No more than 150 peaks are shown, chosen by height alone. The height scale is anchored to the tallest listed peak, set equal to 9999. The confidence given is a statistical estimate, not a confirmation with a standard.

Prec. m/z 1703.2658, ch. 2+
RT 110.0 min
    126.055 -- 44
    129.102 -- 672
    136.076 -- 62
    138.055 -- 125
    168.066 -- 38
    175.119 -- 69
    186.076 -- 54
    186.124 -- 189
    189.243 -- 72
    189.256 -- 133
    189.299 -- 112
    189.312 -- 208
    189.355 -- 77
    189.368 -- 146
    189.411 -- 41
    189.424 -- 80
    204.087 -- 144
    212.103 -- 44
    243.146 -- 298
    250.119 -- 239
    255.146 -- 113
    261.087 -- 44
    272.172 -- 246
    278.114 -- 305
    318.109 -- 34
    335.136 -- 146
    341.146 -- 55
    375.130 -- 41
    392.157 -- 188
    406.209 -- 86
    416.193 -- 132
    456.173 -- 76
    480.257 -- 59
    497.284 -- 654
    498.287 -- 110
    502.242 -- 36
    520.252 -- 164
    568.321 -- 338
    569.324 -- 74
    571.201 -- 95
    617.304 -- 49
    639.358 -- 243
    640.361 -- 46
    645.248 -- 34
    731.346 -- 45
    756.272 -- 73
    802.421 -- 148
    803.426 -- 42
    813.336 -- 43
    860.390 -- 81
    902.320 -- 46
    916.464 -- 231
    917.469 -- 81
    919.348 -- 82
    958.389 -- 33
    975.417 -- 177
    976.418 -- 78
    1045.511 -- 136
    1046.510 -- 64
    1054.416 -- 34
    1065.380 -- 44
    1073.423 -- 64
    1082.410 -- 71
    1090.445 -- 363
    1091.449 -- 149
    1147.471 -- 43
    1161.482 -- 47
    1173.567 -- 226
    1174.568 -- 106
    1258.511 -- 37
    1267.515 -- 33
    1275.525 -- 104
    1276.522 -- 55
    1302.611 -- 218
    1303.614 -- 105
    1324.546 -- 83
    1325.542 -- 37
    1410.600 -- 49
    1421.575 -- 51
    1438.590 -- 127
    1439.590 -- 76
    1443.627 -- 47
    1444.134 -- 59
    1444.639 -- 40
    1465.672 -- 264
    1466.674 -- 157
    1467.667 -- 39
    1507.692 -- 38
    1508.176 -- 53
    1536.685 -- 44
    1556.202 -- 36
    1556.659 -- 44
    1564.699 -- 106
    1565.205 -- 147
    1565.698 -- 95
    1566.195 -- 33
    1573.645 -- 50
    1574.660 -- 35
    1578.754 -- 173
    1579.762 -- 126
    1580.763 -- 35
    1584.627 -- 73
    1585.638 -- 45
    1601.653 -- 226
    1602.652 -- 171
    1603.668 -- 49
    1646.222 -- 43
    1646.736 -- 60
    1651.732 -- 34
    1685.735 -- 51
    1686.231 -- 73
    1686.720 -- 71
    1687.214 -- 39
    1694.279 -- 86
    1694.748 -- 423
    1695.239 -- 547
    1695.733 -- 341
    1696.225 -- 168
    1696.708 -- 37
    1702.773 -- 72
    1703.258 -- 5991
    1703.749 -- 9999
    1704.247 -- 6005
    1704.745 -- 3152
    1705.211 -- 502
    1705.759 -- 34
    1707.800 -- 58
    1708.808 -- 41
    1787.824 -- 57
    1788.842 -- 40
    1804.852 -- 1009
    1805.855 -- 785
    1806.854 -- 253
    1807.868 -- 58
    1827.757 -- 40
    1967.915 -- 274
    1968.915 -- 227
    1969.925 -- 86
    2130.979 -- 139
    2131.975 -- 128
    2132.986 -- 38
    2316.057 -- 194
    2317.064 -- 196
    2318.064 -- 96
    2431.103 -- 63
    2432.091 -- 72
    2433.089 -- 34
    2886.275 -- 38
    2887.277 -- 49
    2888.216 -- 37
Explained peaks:
* 175.119 = y1
* 272.172 = y2
* 497.284 = y4
* 568.321 = y5
* 639.358 = y6
* 802.421 = y7
* 916.464 = y8
* 1045.511 = y9
* 1173.567 = y10
* 1302.611 = y11
* 1465.672 = y12
* 1578.754 = y13
* 1707.800 = y14
* 1804.852 = y15
* 1967.915 = y16
* 2130.979 = y17
* 2316.057 = y19
* 2431.103 = y20
* 2886.275 = y24
* 1443.627 = y24++
* 1564.699 = y27++
* 1646.222 = y28++
* 278.114 = b2
* 335.136 = b3
* 392.157 = b4
* 520.252 = b5
* 617.304 = b6
* 731.346 = b7
* 860.390 = b8
* 975.417 = b9
* 1090.445 = b10
* 1147.471 = b11
* 1275.525 = b12
* 1438.590 = b13
* 1601.653 = b14
* 1827.757 = b16
* 255.146 = y2-NH3
* 480.257 = y4-NH3
* 1787.824 = y15-NH3
* 261.087 = b2-NH3
* 318.109 = b3-NH3
* 375.130 = b4-NH3
* 502.242 = b5-H2O
* 958.389 = b9-NH3
* 1073.423 = b10-NH3
* 1421.575 = b13-NH3
* 1584.627 = b14-NH3
* 1410.600 = b24-H2O++
* 250.119 = a2
* 1694.748 = precursor-NH3++
* 1703.258 = precursor++
* 186.124 = int. GK
* 212.103 = int. PN
* 243.146 = int. GGK
* 341.146 = int. PNE
* 406.209 = int. YGGK
* 456.173 = int. PNED
* 571.201 = int. PNEDD
* 136.076 = Imm-Y
* 498.287 = y4 M+1
* 569.324 = y5 M+1
* 640.361 = y6 M+1
* 803.426 = y7 M+1
* 917.469 = y8 M+1
* 976.418 = b9 M+1
* 1046.510 = y9 M+1
* 1091.449 = b10 M+1
* 1174.568 = y10 M+1
* 1276.522 = b12 M+1
* 1303.614 = y11 M+1
* 1439.590 = b13 M+1
* 1444.134 = y24++ M+1
* 1444.639 = y24++ M+2
* 1466.674 = y12 M+1
* 1467.667 = y12 M+2
* 1565.205 = y27++ M+1
* 1565.698 = y27++ M+2
* 1566.195 = y27++ M+3
* 1579.762 = y13 M+1
* 1580.763 = y13 M+2
* 1585.638 = b14-NH3 M+1
* 1602.652 = b14 M+1
* 1603.668 = b14 M+2
* 1646.736 = y28++ M+1
* 1695.239 = precursor-NH3++ M+1
* 1695.733 = precursor-NH3++ M+2
* 1696.225 = precursor-NH3++ M+3
* 1703.749 = precursor++ M+1
* 1704.247 = precursor++ M+2
* 1704.745 = precursor++ M+3
* 1708.808 = y14 M+1
* 1788.842 = y15-NH3 M+1
* 1805.855 = y15 M+1
* 1806.854 = y15 M+2
* 1807.868 = y15 M+3
* 1968.915 = y16 M+1
* 1969.925 = y16 M+2
* 2131.975 = y17 M+1
* 2132.986 = y17 M+2
* 2317.064 = y19 M+1
* 2318.064 = y19 M+2
* 2432.091 = y20 M+1
* 2433.089 = y20 M+2
* 2887.277 = y24 M+1
Possible identities:
- NYGGKPNEDDGQYYPELYEQENYAAPQPR (prob. 0.99)
Modifications: none | Mass error: +9.2 ppm | Intensity explained: 91% | Backbone bonds with an ion: 27 of 28 | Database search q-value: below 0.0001 | Taxon: Bombyx mori | Precursor neutral mass: 3404.517 Da

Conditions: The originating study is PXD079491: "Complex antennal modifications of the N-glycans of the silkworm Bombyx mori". The sample originates from Bombyx mori. The study characterises the N-glycome and N-glycoproteome of the silkworm Bombyx mori larvae and pupae, including virus-susceptible and virus-resistant strains, and finds glucuronylated and phosphorylcholine-modified glycans. The deposited run is a HILIC-enriched tryptic glycopeptide sample used to identify which proteins carry these glycans. Sample conditions: extract: HILIC glycopeptide enrichment, trypsin in-solution digest. The peptides come from proteins digested with trypsin. Mass spectrometer Q Exactive HF, fragmentation HCD.